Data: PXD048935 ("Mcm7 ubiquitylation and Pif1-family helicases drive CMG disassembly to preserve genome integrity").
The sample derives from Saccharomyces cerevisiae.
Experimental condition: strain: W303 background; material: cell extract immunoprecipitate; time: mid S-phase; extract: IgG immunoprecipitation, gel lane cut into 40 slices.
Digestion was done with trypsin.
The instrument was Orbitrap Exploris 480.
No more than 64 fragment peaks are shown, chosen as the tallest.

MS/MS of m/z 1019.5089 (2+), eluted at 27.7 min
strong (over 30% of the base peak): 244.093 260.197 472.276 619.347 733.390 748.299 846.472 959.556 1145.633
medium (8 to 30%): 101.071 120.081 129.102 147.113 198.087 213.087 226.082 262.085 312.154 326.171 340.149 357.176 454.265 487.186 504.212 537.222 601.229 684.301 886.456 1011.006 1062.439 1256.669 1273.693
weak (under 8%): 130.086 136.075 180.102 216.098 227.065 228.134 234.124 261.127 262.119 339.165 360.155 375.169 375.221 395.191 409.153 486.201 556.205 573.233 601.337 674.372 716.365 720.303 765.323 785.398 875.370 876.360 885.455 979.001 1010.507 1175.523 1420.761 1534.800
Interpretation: QDIM(ox)NFQWLLNFPDLK - confident, 99%
PTMs: oxidation on M4 | Calculated mass: 2037.0030 Da | Mass error: +0.1 ppm | Explained intensity: 88% | Cleavages seen: 14 of 15 | Protein: Protein DIA2 (DIA2, Q08496) | Location: 469-484 | Organism: Saccharomyces cerevisiae | Measured neutral mass: 2037.003 Da | Termini: one end was not made by the enzyme | Order not fixed by the main ion series: Q1-D2
What each peak is: 101.071 is a1, 120.081 is F immonium, 129.102 is y1-H2O, 130.086 is y1-NH3, 147.113 is y1, 213.087 is internal-PD, 216.098 is a2, 226.082 is b2-H2O, 227.065 is b2-NH3, 228.134 is internal-LN, 234.124 is internal-NF-CO, 244.093 is b2, 260.197 is y2, 261.127 is internal-IM(ox), 262.085 is internal-M(ox)N, 262.119 is internal-NF, 326.171 is internal-PDL, 339.165 is b3-H2O, 340.149 is b3-NH3, 357.176 is b3, 360.155 is internal-FPD, 375.169 is internal-IM(ox)N, 375.221 is y3, 409.153 is internal-M(ox)NF, 454.265 is y4-H2O, 472.276 is y4, 486.201 is b4-H2O, 487.186 is b4-NH3, 504.212 is b4, 601.229 is b5-NH3, 601.337 is y5-H2O, 619.347 is y5, 716.365 is y6-NH3, 733.390 is y6, 748.299 is b6-NH3, 765.323 is b6, 846.472 is y7, 875.370 is b7-H2O, 876.360 is b7-NH3, 959.556 is y8, 1010.507 is prec-H2O^2+, 1011.006 is prec-H2O^2+ 13C, 1062.439 is b8-NH3, 1145.633 is y9, 1175.523 is b9-NH3, 1256.669 is y10-NH3, 1273.693 is y10, 1420.761 is y11, 1534.800 is y12